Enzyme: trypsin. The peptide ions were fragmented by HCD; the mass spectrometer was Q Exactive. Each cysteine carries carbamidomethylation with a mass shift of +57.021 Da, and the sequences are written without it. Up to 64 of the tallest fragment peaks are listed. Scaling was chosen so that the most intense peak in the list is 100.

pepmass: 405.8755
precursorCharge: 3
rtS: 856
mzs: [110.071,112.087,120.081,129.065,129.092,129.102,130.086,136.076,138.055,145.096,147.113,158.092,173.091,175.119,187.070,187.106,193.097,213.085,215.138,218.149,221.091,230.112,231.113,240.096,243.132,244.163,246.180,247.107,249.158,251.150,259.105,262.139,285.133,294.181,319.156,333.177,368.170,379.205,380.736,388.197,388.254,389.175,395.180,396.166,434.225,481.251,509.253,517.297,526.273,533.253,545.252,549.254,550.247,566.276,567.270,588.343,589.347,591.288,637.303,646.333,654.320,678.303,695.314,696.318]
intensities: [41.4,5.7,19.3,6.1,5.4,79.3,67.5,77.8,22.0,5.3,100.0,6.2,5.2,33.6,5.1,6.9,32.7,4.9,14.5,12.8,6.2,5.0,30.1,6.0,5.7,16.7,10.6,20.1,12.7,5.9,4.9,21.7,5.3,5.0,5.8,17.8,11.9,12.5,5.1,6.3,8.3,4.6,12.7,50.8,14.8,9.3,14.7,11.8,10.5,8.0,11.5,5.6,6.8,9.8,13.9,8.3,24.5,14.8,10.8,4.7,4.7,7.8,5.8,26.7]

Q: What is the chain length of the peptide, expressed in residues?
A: A total of 10 residues.

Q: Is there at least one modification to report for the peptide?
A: None.

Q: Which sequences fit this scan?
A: QFHLQQTADK 0.99

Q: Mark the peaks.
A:
147.113 y_1
262.139 y_2
333.177 y_3
434.225 y_4
526.273 b_4
129.102 y_1-H2O
130.086 y_1-NH3
545.252 y_5-NH3
259.105 b_2-NH3
395.180 b_3-H2O
396.166 b_3-NH3
509.253 b_4-NH3
637.303 b_5-NH3
319.156 b_5-NH3^2
110.071 Imm-H
120.081 Imm-F

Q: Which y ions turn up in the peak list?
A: y1, y2, y3 and y4.

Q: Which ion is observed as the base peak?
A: m/z: 147.113 | Ion: y_1 | Description: the last residue (K), charge 1+